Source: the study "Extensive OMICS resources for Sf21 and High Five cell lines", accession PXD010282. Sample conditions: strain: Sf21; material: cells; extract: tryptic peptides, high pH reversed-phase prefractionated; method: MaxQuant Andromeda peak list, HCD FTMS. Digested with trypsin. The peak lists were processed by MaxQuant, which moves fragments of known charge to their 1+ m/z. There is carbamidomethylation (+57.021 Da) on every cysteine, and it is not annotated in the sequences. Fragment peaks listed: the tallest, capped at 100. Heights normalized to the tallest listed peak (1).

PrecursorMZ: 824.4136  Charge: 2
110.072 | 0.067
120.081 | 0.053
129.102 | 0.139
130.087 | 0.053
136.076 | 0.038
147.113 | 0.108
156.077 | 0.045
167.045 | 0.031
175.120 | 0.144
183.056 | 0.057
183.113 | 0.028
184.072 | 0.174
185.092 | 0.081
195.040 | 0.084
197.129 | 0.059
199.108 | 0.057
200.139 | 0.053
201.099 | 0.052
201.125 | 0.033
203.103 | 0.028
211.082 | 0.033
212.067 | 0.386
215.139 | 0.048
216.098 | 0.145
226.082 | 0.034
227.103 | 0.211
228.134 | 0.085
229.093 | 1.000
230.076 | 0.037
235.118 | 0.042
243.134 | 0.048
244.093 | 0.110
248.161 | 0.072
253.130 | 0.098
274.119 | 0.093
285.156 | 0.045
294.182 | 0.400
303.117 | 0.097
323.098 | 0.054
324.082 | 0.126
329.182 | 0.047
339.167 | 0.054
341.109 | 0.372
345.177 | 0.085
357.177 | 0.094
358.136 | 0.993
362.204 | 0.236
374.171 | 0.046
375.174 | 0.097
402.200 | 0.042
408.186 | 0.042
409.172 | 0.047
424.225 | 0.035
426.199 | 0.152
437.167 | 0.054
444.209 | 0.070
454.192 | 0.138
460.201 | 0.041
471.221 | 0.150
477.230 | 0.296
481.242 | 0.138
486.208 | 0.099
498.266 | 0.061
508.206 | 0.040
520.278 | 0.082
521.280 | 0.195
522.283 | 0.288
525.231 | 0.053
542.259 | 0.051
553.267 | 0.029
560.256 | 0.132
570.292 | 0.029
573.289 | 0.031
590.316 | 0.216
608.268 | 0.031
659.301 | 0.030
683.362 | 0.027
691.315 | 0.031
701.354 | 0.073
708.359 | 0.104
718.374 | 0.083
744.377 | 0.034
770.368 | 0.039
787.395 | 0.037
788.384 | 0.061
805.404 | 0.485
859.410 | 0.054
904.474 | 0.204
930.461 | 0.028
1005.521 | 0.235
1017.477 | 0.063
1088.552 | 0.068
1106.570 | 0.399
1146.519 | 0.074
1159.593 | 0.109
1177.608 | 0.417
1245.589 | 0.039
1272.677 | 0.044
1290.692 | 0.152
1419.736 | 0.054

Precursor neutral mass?
Result 1646.813 Da; calc: (m/z − 1.00728) × 2.

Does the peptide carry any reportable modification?
No, none.

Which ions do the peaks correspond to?
m/z 229.093: b_2
m/z 358.136: b_3
m/z 805.404: y_7
m/z 1177.608: y_11
m/z 1106.570: y_10
m/z 212.067: b_2-NH3
m/z 341.109: b_3-NH3
m/z 477.230: y_4
m/z 362.204: y_3
m/z 1005.521: y_9
m/z 590.316: y_5
m/z 904.474: y_8
m/z 1290.692: y_12
m/z 471.221: b_4
m/z 216.098: int(SQ)
m/z 129.102: y_1-H2O
m/z 454.192: b_4-NH3
m/z 244.093: int(NE)
m/z 1159.593: y_11-H2O
m/z 147.113: y_1
m/z 357.177: int(NEL)
m/z 345.177: y_3-NH3
m/z 718.374: y_6
m/z 185.092: int(TT-H2O)
m/z 248.161: y_2
m/z 444.209: int(SQLD)
m/z 1088.552: y_10-H2O
m/z 788.384: y_7-NH3
m/z 1419.736: y_13
m/z 339.167: int(NEL-H2O)
m/z 525.231: b_5-NH3
m/z 130.087: y_1-NH3
m/z 201.099: a_2
m/z 542.259: b_5
m/z 215.139: int(EL-CO)
m/z 243.134: int(EL)
m/z 329.182: int(SQL)
m/z 1272.677: y_12-H2O
m/z 460.201: y_4-NH3
m/z 787.395: y_7-H2O
m/z 230.076: int(DN)
m/z 226.082: int(NE-H2O)
m/z 201.125: int(TV)
m/z 211.082: b_2-H2O
m/z 573.289: y_5-NH3
m/z 203.103: int(TT)
m/z 183.113: int(TV-H2O)
m/z 930.461: b_9

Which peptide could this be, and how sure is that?
#1 NNELATTVSQLDNTK	99%

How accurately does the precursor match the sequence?
A theoretical m/z of 824.4128 puts the error at +0.9 ppm.

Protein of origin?
Regulatory protein zeste (SFRICE_000716, A0A2H1WJI6, Spodoptera frugiperda), residues 445 to 459 (other genes whose proteins hold it: 1).

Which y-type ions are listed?
y1, y2, y3, y4, y5, y6, y7, y8, y9, y10, y11, y12 and y13.